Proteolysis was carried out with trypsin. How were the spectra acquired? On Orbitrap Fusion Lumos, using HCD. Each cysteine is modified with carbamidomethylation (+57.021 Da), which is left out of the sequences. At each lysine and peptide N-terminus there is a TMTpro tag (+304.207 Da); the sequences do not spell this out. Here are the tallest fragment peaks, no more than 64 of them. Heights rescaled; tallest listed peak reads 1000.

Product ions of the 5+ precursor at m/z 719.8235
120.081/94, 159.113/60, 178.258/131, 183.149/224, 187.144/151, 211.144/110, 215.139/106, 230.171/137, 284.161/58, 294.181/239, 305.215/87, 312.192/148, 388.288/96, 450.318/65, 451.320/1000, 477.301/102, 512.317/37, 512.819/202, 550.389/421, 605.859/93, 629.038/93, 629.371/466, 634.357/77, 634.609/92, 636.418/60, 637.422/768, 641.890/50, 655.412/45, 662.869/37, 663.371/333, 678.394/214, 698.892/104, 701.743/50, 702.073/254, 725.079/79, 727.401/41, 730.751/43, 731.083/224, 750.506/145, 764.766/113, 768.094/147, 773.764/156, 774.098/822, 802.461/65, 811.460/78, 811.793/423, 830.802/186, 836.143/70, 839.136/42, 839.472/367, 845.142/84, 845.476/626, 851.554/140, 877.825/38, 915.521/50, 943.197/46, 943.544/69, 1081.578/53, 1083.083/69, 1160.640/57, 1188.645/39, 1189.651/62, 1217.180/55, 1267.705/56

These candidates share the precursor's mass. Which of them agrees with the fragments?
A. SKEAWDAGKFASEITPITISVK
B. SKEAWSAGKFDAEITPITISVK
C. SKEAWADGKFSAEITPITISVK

SKEAWDAGKFASEITPITISVK, option A.

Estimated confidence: 0.99
Peaks accounted for: 120.081 [imm(F)] | 183.149 [internal PI-CO] | 187.144 [internal IT-CO] | 211.144 [internal PI] | 215.139 [internal IT] | 294.181 [internal ITP-H2O] | 305.215 [whole tag] | 312.192 [internal ITP] | 451.320 [y1] | 477.301 [b3 2+] | 512.819 [b4 2+] | 550.389 [y2] | 605.859 [b5 2+] | 629.371 [b9 3+] | 637.422 [y3] | 663.371 [b6 2+] | 678.394 [b10 3+] | 698.892 [b7 2+] | 702.073 [b11 3+] | 727.401 [b8 2+] | 731.083 [b12 3+] | 750.506 [y4] | 774.098 [b13 3+] | 811.793 [b14 3+] | 845.476 [b15 3+] | 851.554 [y5] | 877.825 [b16 3+] | 915.521 [b17 3+] | 943.544 [b9 2+] | 1160.640 [b13 2+] | 1217.180 [b14 2+] | 1267.705 [b15 2+]